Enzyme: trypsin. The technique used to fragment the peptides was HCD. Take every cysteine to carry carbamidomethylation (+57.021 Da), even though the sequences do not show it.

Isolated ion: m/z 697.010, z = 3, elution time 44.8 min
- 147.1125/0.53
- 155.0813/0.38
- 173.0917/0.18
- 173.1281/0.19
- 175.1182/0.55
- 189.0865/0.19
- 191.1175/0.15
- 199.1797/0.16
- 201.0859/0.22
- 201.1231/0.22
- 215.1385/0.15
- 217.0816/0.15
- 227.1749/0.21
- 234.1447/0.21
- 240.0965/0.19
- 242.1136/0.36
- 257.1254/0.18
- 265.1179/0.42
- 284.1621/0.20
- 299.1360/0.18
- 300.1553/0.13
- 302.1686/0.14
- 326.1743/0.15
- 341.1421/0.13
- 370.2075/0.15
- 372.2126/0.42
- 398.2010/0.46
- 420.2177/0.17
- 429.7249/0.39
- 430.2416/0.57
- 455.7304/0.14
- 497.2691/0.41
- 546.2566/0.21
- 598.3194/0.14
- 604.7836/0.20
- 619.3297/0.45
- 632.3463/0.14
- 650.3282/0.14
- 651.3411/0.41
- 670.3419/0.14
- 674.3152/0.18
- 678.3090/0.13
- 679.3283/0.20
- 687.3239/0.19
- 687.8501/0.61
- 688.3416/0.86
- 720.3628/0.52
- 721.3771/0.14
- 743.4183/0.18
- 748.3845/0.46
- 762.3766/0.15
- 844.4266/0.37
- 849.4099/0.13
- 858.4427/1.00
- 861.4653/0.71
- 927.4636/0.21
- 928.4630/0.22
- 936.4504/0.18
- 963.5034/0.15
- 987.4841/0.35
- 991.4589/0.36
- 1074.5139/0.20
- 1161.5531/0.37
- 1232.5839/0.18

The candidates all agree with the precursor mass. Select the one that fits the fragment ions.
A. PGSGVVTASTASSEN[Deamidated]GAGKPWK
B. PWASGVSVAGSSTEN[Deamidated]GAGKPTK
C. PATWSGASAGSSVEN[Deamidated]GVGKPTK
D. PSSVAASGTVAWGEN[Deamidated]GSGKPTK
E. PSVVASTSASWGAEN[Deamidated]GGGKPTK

A; PGSGVVTASTASSEN[Deamidated]GAGKPWK. Count of matched b and y ions: 17 for A, 1 for B, 1 for C, 4 for D and 2 for E.

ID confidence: almost certain, 99%
Labelled peaks: 147.1125 y1 | 430.2416 y3 | 743.4183 y7 | 372.2126 y7²⁺ | 858.4427 y8 | 429.7249 y8²⁺ | 987.4841 y9 | 1074.5139 y10 | 1161.5531 y11 | 1232.5839 y12 | 155.0813 b2 | 242.1136 b3 | 299.1360 b4 | 398.2010 b5 | 497.2691 b6 | 598.3194 b7 | 928.4630 b11 | 651.3411 b8-H2O | 370.2075 a5